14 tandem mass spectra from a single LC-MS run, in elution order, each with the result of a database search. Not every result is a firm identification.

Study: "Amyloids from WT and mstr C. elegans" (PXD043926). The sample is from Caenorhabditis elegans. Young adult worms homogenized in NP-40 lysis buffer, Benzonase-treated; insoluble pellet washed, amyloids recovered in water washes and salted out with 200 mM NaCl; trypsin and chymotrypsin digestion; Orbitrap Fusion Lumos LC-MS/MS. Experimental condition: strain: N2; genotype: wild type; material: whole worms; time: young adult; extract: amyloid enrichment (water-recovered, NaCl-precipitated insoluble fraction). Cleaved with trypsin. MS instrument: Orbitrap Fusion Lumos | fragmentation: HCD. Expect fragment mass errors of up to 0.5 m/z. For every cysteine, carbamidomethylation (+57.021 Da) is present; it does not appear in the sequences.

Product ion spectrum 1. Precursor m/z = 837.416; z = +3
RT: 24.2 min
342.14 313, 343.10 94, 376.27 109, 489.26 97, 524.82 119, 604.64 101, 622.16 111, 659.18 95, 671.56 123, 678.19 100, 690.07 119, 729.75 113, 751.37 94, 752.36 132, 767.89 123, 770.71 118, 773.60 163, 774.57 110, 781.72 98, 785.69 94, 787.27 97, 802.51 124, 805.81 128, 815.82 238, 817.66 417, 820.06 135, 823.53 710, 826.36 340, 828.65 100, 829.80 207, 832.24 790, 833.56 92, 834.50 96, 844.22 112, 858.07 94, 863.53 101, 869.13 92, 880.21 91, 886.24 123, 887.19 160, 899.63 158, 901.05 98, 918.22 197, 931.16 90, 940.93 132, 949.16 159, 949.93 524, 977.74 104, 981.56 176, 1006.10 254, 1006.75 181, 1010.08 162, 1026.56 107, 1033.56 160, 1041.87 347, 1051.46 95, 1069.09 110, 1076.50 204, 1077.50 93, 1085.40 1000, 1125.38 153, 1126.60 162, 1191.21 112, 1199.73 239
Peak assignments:
489.26	y4
751.37	y6
981.56	y8
1125.38	y10
834.50	y15²⁺
949.93	y17²⁺
1006.10	y18²⁺
1041.87	y19²⁺
1085.40	y20²⁺
342.14	b3
815.82	b16²⁺
1051.46	y9-NH3
826.36	b8-NH3
376.27	y3 or y6²⁺
880.21	y7 or b17²⁺
Candidates:
- IGK[+43.0058]SALTEEGKNNGSTEFDLTQK, fairly high
Calculated monoisotopic mass: 2509.2296 Da
Cleavages seen: 10 of 22
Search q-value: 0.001
Species: Caenorhabditis elegans
Measured neutral mass: 2509.226 Da
Order not shown by the fragments: I1-K3, T7-E8, E9-N13, G14-S15, F18-D19, L20-K23

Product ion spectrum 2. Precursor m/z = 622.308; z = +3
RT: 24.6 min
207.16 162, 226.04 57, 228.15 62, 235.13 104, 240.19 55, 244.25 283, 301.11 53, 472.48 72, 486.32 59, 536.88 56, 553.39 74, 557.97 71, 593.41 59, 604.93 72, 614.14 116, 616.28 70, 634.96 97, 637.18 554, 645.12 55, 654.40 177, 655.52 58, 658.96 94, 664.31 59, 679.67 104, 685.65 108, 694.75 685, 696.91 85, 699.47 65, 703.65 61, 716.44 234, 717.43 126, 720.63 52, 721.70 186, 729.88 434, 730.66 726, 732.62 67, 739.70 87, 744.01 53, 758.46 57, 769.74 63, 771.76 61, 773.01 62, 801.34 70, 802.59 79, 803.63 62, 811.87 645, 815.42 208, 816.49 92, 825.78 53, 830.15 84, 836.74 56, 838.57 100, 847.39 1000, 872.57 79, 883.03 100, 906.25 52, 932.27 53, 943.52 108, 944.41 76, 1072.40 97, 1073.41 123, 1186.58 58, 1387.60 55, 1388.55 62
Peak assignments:
553.39	y4
716.44	y5
815.42	y6
943.52	y7
472.48	y7²⁺
1072.40	y8
536.88	y8²⁺
637.18	y10²⁺
1387.60	y11
694.75	y11²⁺
729.88	y12²⁺
811.87	y13²⁺
847.39	y14²⁺
244.25	b3
685.65	y11-H2O²⁺
802.59	y13-H2O²⁺
226.04	b3-H2O
717.43	y5 iso1
816.49	y6 iso1
944.41	y7 iso1
Candidates:
- TAAYAN[+0.9840]SIEKVYNTYR, medium
- TAAYANSIEKVYN[+0.9840]TYR, very low
Species: Caenorhabditis elegans
Measured neutral mass: 1863.902 Da

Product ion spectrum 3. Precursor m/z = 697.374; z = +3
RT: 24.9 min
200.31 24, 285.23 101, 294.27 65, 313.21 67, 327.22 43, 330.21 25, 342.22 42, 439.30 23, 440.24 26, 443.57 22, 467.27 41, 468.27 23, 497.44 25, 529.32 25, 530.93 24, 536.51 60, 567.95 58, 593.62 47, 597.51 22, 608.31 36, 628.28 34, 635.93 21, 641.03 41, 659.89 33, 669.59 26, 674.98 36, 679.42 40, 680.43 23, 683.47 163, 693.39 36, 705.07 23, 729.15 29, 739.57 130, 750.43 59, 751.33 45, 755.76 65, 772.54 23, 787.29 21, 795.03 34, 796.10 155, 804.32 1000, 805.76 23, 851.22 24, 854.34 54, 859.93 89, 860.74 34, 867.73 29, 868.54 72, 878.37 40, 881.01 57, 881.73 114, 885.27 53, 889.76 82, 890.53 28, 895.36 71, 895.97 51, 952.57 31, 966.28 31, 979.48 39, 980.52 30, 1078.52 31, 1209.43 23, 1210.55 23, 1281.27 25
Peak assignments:
294.27	y2
608.31	y5
679.42	y6
750.43	y7
979.48	y9
641.03	y12²⁺
705.07	y13²⁺
804.32	y15²⁺
889.76	y16²⁺
313.21	b4
881.73	b9
467.27	b5-NH3
285.23	a4
680.43	y6 iso1
980.52	y9 iso1
Candidates:
- AAGLK[+43.0058]PTQAMVTKAAGQEFK, fairly high
Calculated monoisotopic mass: 2089.0990 Da
Cleavages seen: 10 of 19
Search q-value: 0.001
Species: Caenorhabditis elegans
Measured neutral mass: 2089.100 Da
Order not shown by the fragments: A1-L4, P6-T7, M10-V11, T12-K13, G16-E18, F19-K20

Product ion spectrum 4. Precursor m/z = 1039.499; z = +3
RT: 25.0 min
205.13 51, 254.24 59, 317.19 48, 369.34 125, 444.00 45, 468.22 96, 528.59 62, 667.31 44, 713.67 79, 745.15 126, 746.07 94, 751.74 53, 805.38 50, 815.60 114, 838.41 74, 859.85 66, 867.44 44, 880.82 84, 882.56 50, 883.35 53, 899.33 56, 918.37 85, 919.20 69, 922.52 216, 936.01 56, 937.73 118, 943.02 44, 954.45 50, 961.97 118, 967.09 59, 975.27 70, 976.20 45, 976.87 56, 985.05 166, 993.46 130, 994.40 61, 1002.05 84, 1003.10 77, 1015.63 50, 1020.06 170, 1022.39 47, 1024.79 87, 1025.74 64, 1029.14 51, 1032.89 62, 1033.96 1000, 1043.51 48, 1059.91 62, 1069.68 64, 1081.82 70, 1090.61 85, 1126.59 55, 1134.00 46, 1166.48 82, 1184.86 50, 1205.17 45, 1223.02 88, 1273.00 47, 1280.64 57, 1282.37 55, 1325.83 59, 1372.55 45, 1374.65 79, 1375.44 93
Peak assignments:
937.73	y9
1166.48	y11
1280.64	y12
745.15	y14²⁺
369.34	b3
468.22	b4
1184.86	b10
918.37	b16²⁺
1372.55	b25²⁺
880.82	y8 or b7-H2O
Candidates:
- RPDVPFWTGQKEADHANQTGMTAFGTPR at M+1, low
Measured neutral mass: 3115.475 Da (M+1 peak)

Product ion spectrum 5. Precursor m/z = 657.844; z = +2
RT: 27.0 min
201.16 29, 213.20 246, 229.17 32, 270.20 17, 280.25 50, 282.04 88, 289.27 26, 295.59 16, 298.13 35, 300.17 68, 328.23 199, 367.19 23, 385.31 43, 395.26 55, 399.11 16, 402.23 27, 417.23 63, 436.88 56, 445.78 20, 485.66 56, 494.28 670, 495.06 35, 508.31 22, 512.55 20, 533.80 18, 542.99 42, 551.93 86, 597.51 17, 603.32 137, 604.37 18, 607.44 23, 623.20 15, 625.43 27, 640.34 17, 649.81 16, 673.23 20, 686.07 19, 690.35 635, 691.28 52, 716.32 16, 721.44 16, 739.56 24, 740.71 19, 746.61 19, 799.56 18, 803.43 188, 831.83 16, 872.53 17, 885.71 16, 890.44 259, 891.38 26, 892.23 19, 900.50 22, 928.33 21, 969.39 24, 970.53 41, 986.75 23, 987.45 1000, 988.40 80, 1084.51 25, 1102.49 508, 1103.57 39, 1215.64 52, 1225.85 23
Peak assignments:
289.27	y2
417.23	y3
603.32	y4
690.35	y5
803.43	y6
402.23	y6²⁺
890.44	y7
987.45	y8
1102.49	y9
551.93	y9²⁺
1215.64	y10
213.20	b2
328.23	b3
625.43	b6
970.53	y8-NH3
1084.51	y9-H2O
607.44	b6-H2O
300.17	a3
494.28	y8²⁺ or b5-H2O
604.37	y4 iso1
691.28	y5 iso1
891.38	y7 iso1
988.40	y8 iso1
1103.57	y9 iso1
Candidates:
- VLDPSISWQNR, high
Calculated monoisotopic mass: 1313.6728 Da
Cleavages seen: 9 of 10
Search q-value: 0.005
Species: Caenorhabditis elegans
Measured neutral mass: 1313.673 Da
Order not shown by the fragments: N10-R11

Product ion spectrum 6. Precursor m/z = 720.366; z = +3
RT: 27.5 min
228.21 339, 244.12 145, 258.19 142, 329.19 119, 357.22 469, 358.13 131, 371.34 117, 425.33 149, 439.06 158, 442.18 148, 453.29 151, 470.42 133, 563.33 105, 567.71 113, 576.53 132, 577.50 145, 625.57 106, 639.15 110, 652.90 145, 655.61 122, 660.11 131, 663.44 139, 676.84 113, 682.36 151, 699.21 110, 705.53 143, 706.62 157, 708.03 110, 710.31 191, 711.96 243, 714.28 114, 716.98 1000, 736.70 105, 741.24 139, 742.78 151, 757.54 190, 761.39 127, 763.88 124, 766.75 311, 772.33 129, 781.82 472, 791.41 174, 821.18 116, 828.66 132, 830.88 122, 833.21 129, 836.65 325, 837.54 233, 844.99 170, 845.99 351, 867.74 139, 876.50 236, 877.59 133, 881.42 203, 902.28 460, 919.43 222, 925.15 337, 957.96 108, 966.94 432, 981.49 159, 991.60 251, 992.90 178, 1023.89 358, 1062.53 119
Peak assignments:
876.50	y8
991.60	y9
1062.53	y10
567.71	y11²⁺
716.98	y14²⁺
781.82	y15²⁺
902.28	y17²⁺
966.94	y18²⁺
1023.89	y19²⁺
228.21	b2
357.22	b3
470.42	b4
258.19	y2-H2O
836.65	y16-H2O²⁺
453.29	b4-NH3
329.19	a3
358.13	b3 iso1
877.59	y8 iso1
Candidates:
- INELQEALDAAN[+0.9840]SKNASLEK, low
- INELQEALDAANSKN[+0.9840]ASLEK, very low
Species: Caenorhabditis elegans
Measured neutral mass: 2158.076 Da

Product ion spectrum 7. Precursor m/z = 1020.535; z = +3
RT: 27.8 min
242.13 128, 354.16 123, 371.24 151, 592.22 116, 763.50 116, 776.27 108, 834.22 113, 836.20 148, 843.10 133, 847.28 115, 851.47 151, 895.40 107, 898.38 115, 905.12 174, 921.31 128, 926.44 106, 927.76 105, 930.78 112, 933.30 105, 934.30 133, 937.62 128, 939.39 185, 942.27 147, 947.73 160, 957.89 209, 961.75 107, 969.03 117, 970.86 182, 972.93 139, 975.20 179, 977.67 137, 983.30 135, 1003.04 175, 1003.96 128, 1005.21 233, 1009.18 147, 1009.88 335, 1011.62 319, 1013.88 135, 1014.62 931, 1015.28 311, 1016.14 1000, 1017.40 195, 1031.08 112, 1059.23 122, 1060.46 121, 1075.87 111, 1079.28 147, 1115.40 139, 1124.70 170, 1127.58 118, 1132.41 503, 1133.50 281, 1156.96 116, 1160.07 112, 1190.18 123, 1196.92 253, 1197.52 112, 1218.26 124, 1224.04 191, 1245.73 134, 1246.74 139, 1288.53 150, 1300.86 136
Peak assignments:
592.22	y5
776.27	y7
847.28	y8
1132.41	y11
1245.73	y12
895.40	y17²⁺
939.39	y18²⁺
1003.04	y19²⁺
1160.07	y22²⁺
1224.04	y23²⁺
1288.53	y24²⁺
977.67	y27³⁺
242.13	b2
371.24	b3
354.16	b3-NH3
1014.62	prec-H2O³⁺
1133.50	y11 iso1
Candidates:
- QLEIEQAELKSSNTELIGNNAALSAMKR at M+1, fairly high
Calculated monoisotopic mass: 3057.5765 Da
Cleavages seen: 14 of 27
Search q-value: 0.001
Species: Caenorhabditis elegans
Measured neutral mass: 3058.583 Da (M+1 peak)
Order not shown by the fragments: A7-L9, S12-L16, G18-N20, A22-L23, S24-R28

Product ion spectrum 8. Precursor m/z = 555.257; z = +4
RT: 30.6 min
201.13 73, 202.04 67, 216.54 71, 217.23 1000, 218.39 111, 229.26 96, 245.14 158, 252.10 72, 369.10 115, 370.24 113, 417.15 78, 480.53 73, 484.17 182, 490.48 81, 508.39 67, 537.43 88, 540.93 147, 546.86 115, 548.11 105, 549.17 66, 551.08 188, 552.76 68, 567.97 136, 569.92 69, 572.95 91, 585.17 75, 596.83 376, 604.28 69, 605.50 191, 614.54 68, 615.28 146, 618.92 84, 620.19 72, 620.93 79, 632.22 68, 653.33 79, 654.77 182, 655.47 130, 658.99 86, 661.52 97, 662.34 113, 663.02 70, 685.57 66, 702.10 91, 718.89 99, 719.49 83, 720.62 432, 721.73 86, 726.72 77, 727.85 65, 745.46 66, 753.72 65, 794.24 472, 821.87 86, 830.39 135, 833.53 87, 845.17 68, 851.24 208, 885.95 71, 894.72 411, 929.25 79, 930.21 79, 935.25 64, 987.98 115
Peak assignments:
369.10	y4
484.17	y5
615.28	y6
830.39	y8
540.93	y10²⁺
605.50	y11²⁺
654.77	y12²⁺
720.62	y13²⁺
794.24	y14²⁺
851.24	y15²⁺
894.72	y16²⁺
245.14	b2
632.22	b6
569.92	b10²⁺
217.23	a2
604.28	a6
551.08	prec-H2O⁴⁺
Candidates:
- MIDASNFMVEHLSKMN[+0.9840]GGHV, fairly high
Calculated monoisotopic mass: 2217.0017 Da
Cleavages seen: 12 of 19
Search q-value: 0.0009
Species: Caenorhabditis elegans
Measured neutral mass: 2216.999 Da
Order not shown by the fragments: M1-I2, D3-A4, H11-L12, S13-K14, G17-V20

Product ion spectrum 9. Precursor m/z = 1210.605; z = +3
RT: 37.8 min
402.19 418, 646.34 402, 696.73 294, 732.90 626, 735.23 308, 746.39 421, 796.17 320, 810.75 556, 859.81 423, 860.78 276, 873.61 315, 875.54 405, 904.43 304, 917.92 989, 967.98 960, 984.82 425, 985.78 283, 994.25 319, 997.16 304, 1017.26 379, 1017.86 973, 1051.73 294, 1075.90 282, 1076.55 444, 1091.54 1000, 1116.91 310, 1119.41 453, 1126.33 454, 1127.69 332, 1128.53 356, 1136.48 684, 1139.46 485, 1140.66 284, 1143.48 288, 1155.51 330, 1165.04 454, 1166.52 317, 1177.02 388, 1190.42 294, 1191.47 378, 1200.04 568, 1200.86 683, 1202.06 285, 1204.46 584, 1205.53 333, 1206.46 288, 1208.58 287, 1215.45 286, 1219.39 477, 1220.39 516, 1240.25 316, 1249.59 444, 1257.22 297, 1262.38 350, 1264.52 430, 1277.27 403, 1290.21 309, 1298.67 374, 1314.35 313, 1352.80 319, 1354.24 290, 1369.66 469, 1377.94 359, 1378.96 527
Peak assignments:
646.34	y6
1249.59	y11
1136.48	b9
1264.52	b10
696.73	b11²⁺
746.39	b12²⁺
917.92	b15²⁺
967.98	b16²⁺
1017.86	b17²⁺
1091.54	b18²⁺
1190.42	b20²⁺
1204.46	prec-H2O³⁺
Candidates:
- VDWAREHLEKQVQVDTVFAQDEMIDTIGVTR at M+1, medium
- VDWAREHLEKQVQ[+0.9840]VDTVFAQDEMIDTIGVTR, very low
Species: Caenorhabditis elegans
Measured neutral mass: 3628.793 Da (M+1 peak)

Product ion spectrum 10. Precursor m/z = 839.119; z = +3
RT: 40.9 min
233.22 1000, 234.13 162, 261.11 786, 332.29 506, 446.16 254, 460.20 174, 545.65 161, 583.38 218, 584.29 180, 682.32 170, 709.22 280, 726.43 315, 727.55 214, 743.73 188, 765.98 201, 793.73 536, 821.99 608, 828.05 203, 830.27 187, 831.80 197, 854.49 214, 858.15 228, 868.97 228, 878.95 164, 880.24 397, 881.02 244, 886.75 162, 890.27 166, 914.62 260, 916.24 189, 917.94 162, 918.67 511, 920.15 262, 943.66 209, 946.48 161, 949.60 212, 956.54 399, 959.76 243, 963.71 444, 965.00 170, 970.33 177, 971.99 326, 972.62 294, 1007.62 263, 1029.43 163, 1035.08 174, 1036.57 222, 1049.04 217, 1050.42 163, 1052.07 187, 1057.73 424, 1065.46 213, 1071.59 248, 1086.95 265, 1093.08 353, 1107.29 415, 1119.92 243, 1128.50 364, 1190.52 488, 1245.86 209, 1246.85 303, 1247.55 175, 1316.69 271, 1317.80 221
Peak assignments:
446.16	y4
583.38	y5
682.32	y6
1245.86	y10
1316.69	y11
821.99	y14²⁺
971.99	y17²⁺
1093.08	y20²⁺
1128.50	y21²⁺
261.11	b2
332.29	b3
460.20	b5
831.80	b16²⁺
917.94	b17²⁺
233.22	a2
1317.80	y11 iso1
Candidates:
- FLAAGLNADNLVATYQK[+43.0058]VHSAIR, medium
Measured neutral mass: 2514.335 Da

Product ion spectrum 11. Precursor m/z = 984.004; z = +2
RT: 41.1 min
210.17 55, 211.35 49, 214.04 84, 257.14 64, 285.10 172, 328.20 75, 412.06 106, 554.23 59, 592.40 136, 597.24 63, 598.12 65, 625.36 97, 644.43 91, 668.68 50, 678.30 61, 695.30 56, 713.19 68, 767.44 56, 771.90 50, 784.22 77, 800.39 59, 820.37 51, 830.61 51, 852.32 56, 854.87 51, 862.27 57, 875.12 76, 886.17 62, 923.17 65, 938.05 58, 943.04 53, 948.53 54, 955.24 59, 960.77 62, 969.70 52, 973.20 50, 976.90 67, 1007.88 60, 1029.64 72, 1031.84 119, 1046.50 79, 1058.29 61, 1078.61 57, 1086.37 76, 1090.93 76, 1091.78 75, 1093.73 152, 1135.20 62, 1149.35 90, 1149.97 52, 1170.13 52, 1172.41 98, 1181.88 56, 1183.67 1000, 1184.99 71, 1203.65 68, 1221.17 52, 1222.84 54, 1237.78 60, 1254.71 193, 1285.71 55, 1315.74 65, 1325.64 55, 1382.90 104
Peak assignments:
1183.67	y11
592.40	y11²⁺
1254.71	y12
1325.64	y13
1382.90	y14
948.53	y20²⁺
214.04	b3
285.10	b4
713.19	b9
784.22	b10
1093.73	b13
412.06	y4-H2O
625.36	b8-NH3
695.30	b9-H2O
257.14	a4
328.20	a5
Candidates:
- AAAAANN[+0.9840]GAAPPDLSLMALAR, low
- AAAAAN[+0.9840]NGAAPPDLSLMALAR, very low
Species: Caenorhabditis elegans
Measured neutral mass: 1965.993 Da

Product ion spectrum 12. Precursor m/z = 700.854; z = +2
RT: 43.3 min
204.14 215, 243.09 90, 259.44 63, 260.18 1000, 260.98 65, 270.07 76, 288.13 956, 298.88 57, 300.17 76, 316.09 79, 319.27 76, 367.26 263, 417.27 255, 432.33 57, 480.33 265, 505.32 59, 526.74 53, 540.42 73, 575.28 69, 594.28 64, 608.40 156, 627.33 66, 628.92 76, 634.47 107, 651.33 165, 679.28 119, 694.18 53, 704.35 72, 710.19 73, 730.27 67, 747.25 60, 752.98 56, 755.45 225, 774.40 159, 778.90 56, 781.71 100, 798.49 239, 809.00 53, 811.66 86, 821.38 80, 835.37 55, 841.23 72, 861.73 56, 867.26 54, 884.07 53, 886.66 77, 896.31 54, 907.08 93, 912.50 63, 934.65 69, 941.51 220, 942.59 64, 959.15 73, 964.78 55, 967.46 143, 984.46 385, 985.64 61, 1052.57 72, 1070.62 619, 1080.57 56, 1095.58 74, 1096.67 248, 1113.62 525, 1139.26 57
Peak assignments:
204.14	y2
367.26	y3
480.33	y4
651.33	y5
798.49	y6
984.46	y7
1113.62	y8
288.13	b2
417.27	b3
634.47	y5-NH3
967.46	y7-NH3
1095.58	y8-H2O
1096.67	y8-NH3
270.07	b2-H2O
260.18	a2
575.28	a4
985.64	y7 iso1
Candidates:
- TWEWFK[+43.0058]LYGK, fairly high
Calculated monoisotopic mass: 1399.6925 Da
Cleavages seen: 7 of 9
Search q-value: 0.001
Species: Caenorhabditis elegans
Measured neutral mass: 1399.693 Da
Order not shown by the fragments: T1-W2, G9-K10

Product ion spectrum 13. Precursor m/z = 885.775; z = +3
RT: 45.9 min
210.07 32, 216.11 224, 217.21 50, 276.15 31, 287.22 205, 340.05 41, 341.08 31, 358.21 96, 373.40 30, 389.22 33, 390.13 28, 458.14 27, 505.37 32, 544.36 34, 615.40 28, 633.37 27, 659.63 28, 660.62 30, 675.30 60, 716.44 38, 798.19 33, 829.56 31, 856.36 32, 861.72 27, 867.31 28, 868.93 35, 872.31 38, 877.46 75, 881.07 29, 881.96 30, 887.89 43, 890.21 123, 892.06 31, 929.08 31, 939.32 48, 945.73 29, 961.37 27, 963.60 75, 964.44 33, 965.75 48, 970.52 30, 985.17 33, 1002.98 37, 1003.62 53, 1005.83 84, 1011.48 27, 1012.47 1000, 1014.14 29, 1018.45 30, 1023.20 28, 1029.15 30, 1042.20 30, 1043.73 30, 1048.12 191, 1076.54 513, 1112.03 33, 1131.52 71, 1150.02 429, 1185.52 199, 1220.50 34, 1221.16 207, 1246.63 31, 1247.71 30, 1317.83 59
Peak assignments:
1317.83	y12
861.72	y16²⁺
890.21	y17²⁺
963.60	y18²⁺
1012.47	y19²⁺
1150.02	y22²⁺
1185.52	y23²⁺
216.11	b2
287.22	b3
358.21	b4
505.37	b5
633.37	b7
877.46	b9
544.36	b6-H2O
1076.54	b22²⁺ or y21²⁺
Candidates:
- SQAAFGAPFGSMSVADLGSLTRLEDK, high
Calculated monoisotopic mass: 2654.3010 Da
Cleavages seen: 9 of 25
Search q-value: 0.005
Species: Caenorhabditis elegans
Measured neutral mass: 2654.303 Da
Order not shown by the fragments: S1-Q2, G6-A7, S11-V14, A15-K26

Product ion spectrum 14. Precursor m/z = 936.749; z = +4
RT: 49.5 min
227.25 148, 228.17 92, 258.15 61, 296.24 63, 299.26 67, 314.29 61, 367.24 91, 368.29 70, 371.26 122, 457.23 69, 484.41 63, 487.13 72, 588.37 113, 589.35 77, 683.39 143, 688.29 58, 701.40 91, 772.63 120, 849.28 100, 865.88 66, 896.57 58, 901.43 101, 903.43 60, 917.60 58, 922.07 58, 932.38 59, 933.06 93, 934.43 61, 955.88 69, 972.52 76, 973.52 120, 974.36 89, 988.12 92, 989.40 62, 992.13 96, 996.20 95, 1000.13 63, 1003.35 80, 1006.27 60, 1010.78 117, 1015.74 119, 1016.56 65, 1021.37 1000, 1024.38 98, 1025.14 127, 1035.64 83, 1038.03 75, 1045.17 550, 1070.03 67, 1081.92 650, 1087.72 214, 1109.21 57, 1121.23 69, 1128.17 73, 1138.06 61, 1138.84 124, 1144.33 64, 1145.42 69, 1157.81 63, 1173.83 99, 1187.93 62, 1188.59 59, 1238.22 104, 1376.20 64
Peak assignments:
588.37	y5
701.40	y6
772.63	y7
901.43	y8
972.52	y9
1024.38	y19²⁺
1187.93	y22²⁺
227.25	b2
314.29	b3
484.41	b5
683.39	b7
1015.74	y19-H2O²⁺
296.24	b3-H2O
367.24	b4-H2O
Candidates:
- ILSAVQAPVDFEVVNLTSKEDASEDLAEAITAIKR at M+1, fairly high
Calculated monoisotopic mass: 3741.9677 Da
Cleavages seen: 11 of 34
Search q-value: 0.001
Species: Caenorhabditis elegans
Measured neutral mass: 3742.967 Da (M+1 peak)
Order not shown by the fragments: A4-V5, Q6-A7, P8-V13, V14-L16, T17-L26, T31-R35